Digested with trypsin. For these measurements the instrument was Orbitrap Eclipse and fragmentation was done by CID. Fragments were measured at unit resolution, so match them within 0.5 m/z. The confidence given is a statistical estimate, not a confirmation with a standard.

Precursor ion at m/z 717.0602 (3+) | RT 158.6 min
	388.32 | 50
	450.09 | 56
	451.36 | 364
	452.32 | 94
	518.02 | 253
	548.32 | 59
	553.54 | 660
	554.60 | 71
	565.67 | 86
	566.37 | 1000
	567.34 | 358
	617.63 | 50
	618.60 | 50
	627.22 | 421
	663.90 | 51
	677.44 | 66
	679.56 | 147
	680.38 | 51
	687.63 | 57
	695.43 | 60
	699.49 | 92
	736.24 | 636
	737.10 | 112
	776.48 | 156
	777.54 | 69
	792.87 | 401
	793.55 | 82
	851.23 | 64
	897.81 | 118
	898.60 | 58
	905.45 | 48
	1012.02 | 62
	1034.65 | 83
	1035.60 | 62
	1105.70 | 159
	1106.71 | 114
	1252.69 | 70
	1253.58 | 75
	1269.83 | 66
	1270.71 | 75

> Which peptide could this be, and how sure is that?
[+304.2071]-TGTLVEEAFW[+31.9898]IDK[+304.2071]
Confidence in the match: 0.90
Runners-up: none

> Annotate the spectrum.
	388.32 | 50 unassigned
	450.09 | 56 unassigned
	451.36 | 364 y1
	452.32 | 94 y1 isotope
	518.02 | 253 b7++
	548.32 | 59 y2-H2O
	553.54 | 660 b8++
	554.60 | 71 unassigned
	565.67 | 86 unassigned
	566.37 | 1000 y2
	567.34 | 358 y2 isotope
	617.63 | 50 unassigned
	618.60 | 50 unassigned
	627.22 | 421 b9++
	663.90 | 51 unassigned
	677.44 | 66 b4
	679.56 | 147 y3
	680.38 | 51 y3 isotope
	687.63 | 57 y8++
	695.43 | 60 unassigned
	699.49 | 92 unassigned
	736.24 | 636 b10++
	737.10 | 112 unassigned
	776.48 | 156 b5
	777.54 | 69 b5 isotope
	792.87 | 401 b11++
	793.55 | 82 y10++
	851.23 | 64 unassigned
	897.81 | 118 unassigned
	898.60 | 58 unassigned
	905.45 | 48 b6
	1012.02 | 62 unassigned
	1034.65 | 83 b7
	1035.60 | 62 b7 isotope
	1105.70 | 159 b8
	1106.71 | 114 b8 isotope
	1252.69 | 70 b9
	1253.58 | 75 unassigned
	1269.83 | 66 unassigned
	1270.71 | 75 unassigned

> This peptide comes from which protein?
Apoptotic chromatin condensation inducer in the nucleus (ACIN1, Q9UKV3), residues 1035 to 1047.